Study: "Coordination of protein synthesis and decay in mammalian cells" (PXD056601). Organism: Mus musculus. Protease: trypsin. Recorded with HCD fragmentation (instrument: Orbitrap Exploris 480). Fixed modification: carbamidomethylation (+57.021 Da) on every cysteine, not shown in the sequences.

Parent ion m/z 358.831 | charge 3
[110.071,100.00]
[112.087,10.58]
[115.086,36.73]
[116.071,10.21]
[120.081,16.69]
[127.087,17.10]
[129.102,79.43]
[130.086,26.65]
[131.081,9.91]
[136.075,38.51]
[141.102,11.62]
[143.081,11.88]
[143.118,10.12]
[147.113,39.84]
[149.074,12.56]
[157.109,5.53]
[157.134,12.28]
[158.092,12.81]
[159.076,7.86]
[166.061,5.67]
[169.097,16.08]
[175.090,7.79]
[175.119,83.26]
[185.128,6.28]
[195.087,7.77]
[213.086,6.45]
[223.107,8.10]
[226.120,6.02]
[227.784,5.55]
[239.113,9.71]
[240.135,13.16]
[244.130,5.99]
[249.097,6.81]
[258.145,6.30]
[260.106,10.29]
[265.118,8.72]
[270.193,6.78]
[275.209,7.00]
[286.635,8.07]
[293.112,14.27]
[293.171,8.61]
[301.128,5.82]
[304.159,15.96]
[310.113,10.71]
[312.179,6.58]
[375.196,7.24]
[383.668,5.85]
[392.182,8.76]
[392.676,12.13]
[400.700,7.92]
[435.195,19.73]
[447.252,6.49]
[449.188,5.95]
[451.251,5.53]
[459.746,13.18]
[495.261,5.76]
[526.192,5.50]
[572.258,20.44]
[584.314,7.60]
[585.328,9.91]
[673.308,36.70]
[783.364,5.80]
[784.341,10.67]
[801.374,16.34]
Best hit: AAMQTHMER
Conf.: secure, 99%
Modified residues: none
Formula: C42H71N15O14S2
Calculated monoisotopic mass: 1073.4746 Da
Cleavages seen: 7 of 8
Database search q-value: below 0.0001
From protein: Probable inactive tRNA-specific adenosine deaminase-like protein 3 (Adat3, Q6PAT0)
Residues: 171-179
Stretches of unproven order: none
Annotated peaks:
110.071,immonium H
175.119,y1
115.086,a2
673.308,y5
572.258,y4
435.195,y3
801.374,y6
304.159,y2
158.092,y1-NH3
392.676,y6-NH3^2
143.081,b2
784.341,y6-NH3
112.087,immonium R-NH3
260.106,internal-MQ
239.113,internal-TH
392.182,y6-H2O^2
286.635,y4^2
783.364,y6-H2O
157.109,y1-H2O